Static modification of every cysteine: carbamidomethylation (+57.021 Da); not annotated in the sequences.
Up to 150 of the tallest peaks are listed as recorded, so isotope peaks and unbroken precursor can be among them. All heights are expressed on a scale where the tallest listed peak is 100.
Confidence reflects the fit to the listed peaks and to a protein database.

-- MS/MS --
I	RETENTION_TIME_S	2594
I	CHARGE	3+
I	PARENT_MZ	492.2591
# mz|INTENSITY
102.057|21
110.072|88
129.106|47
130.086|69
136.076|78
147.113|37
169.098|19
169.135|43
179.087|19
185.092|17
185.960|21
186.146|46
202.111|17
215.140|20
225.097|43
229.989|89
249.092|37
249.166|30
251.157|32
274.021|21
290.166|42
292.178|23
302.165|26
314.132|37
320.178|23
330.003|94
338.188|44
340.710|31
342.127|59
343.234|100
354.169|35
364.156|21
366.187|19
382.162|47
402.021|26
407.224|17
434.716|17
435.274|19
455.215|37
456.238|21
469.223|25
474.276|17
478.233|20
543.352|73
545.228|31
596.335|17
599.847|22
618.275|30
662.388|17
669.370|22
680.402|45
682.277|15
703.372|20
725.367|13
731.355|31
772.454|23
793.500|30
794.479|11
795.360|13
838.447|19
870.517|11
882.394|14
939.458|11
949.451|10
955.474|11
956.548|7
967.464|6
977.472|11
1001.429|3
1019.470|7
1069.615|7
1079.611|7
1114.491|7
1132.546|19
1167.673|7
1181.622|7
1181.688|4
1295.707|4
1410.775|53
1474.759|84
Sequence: M(+15.99)EEIYLHSLPVK [very strong, 99%]
Elemental formula: C67H107N15O20S
Calculated monoisotopic mass: 1473.7538 Da
Precursor error: +1.2 ppm
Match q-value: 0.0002
Stretches of unproven order: M1-E2, E3-I4, S8-L9, P10-V11
Identified fragments:
y3: 343.234
immonium H: 110.072
precursor: 1474.759
immonium Y: 136.076
y5: 543.352
y1-NH3: 130.086
y6: 680.402
b4-CH4SO: 455.215
y1: 147.113
a2: 249.092
y6(2+): 340.710
b5-CH4SO: 618.275
y7: 793.500
y10(2+): 599.847
b9: 1132.546
b5: 682.277
b6: 795.360
y8: 956.548

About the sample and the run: Recorded for this sample: organism: Hordeum vulgare; strain: Golden Promise; material: embryo; extract: phosphopeptide enrichment (HAMMOC, titania). The peptides result from digestion with trypsin. The instrument in this experiment was TripleTOF 5600.